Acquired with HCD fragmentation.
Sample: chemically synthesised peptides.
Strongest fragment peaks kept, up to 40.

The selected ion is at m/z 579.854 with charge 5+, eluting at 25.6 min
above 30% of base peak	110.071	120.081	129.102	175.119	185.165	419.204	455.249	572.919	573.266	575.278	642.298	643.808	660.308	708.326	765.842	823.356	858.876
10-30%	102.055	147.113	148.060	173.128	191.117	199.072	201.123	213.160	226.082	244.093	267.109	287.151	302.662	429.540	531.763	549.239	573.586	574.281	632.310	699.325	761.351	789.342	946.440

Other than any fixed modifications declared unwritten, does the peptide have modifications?
No, nothing to report.

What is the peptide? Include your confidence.
FRDPGSENEFADDEHSTVEESEGRR, near certain

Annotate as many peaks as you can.
175.119  y1
302.662  y5++
531.763  y9++
575.278  y10++
643.808  y11++
429.540  y11+++
708.326  y12++
765.842  y13++
823.356  y14++
549.239  y14+++
858.876  y15++
572.919  y15+++
419.204  b3
660.308  b6
699.325  y12-H2O++
287.151  b2-NH3
642.298  b6-H2O
173.128  TV-CO internal
201.123  TV internal
226.082  EN-H2O internal
244.093  EN internal
267.109  EH internal
102.055  immonium E
110.071  immonium H
120.081  immonium F